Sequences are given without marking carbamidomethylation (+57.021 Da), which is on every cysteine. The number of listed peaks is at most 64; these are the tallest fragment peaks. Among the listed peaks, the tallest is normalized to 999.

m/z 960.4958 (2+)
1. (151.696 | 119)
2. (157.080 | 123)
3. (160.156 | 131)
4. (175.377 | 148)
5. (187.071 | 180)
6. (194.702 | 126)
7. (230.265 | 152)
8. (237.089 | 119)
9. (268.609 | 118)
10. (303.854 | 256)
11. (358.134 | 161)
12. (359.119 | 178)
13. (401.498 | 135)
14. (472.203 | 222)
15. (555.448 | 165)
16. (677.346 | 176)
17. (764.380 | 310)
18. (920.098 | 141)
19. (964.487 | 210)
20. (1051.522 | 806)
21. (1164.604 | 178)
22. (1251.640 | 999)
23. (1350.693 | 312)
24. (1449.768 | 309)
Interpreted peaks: 677.346: y7, 764.380: y8 +S, 964.487: y10 +TV, 1051.522: y11 +S, 1164.604: y12 +I, 1251.640: y13 +S, 1350.693: y14 +V, 1449.768: y15 +V, 187.071: b2 +DA, 358.134: b4 +NG
Peptide call: DANGIVVSISTVSSTLDGGK - high, 99%
PTMs: none; Elemental formula: C80H138N22O32; Calculated mass: 1918.9848 Da; Cleavages seen: 10 of 19; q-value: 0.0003; Organism: Candidatus Nitrosocaldus; Neutral mass: 1918.977 Da; Stretches of unproven order: D1-A2, N3-G4, T11-V12, S14-K20

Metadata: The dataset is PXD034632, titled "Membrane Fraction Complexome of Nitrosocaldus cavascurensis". Sample organism: Candidatus Nitrosocaldus cavascurensis. Peptides were generated by digestion with trypsin. The instrument used was Q Exactive HF. The software merged each recognised isotope cluster into one peak at charge 1.